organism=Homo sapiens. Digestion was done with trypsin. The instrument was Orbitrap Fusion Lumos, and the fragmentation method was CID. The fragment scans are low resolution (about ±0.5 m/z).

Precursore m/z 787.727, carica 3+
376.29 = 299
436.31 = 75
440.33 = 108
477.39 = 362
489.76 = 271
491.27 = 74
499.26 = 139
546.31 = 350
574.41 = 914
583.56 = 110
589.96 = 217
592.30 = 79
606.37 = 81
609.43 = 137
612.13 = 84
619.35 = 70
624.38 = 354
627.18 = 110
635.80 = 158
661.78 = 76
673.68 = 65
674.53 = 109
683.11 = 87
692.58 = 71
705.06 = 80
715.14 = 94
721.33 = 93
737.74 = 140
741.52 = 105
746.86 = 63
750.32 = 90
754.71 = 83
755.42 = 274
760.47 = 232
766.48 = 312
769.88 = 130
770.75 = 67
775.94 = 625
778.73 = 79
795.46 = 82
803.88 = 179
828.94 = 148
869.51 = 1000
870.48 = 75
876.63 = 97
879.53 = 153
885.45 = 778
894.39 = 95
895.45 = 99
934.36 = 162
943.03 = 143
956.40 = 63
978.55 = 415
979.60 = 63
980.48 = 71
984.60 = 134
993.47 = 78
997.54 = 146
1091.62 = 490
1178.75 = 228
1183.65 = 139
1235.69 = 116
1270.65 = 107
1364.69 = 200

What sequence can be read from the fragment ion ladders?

Converting the precursor at m/z 787.727 (3+) to neutral mass gives 2360.159 Da.

The y-ion series, read from the C-terminus, with a start of 19.018 (water plus a proton):
y1 376.29: +357.27 = K(+229.16)
y2 477.39: +101.10 = T
y3 624.38: +146.99 = perhaps F, or M(+15.99)
y4 755.42: +131.04 = M
y5 869.51: +114.09 = N
y6 997.54: +128.03 = Q
y ion 1183.65: +186.11 = a gap that fits W, or A + D, or E + G, or S + V (order open)
y ion 1270.65: +87.00 = S
From the final y ion to the whole peptide (MH+): 1090.52 = a stretch of undetermined residues

Take a proton (1.007) as the start and read the b series from the N-terminus:
b2 491.27: +490.26 = a gap that fits C(+57.02) + T, or F + N, or M(+15.99) + N, after taking off the terminal +229.16 (order open)
b3 619.35: +128.08 = Q
b4 750.32: +130.97 = M
b5 879.53: +129.21 = E
b6 978.55: +99.02 = V
b7 1091.62: +113.07 = L/I
b8 1178.75: +87.13 = S
b9 1235.69: +56.94 = G
b10 1364.69: +129.00 = E

These steps get as far as <490.26>QMEVLSGEQNM<146.99>TK(+229.16), leaving the gaps open. Any L could be I.

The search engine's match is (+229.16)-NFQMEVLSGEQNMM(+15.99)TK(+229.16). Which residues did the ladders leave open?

Gap 490.26 -> (+229.16)-NF (490.274)
Gap 146.99 -> M(+15.99) (147.035)
The whole peptide comes to 2360.158 Da, against 2360.159 measured.

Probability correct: 0.98
Fragment ions: y1 376.29, y2 477.39, b2 491.27, y6++ 499.26, b7++ 546.31, b8++ 589.96, y8++ 592.30, y3-H2O 606.37, b9-H2O++ 609.43, b3 619.35, y3 624.38, y9++ 635.80, b10++ 683.11, y10++ 692.58, b11++ 746.86, b4 750.32, y4 755.42, b12++ 803.88, y5 869.51, y5 iso1 870.48, b5 879.53, b14++ 943.03, b6 978.55, y6-NH3 980.48, b15-H2O++ 984.60, b15++ 993.47, y6 997.54, b7 1091.62, b8 1178.75, y8 1183.65, b9 1235.69, y9 1270.65, b10 1364.69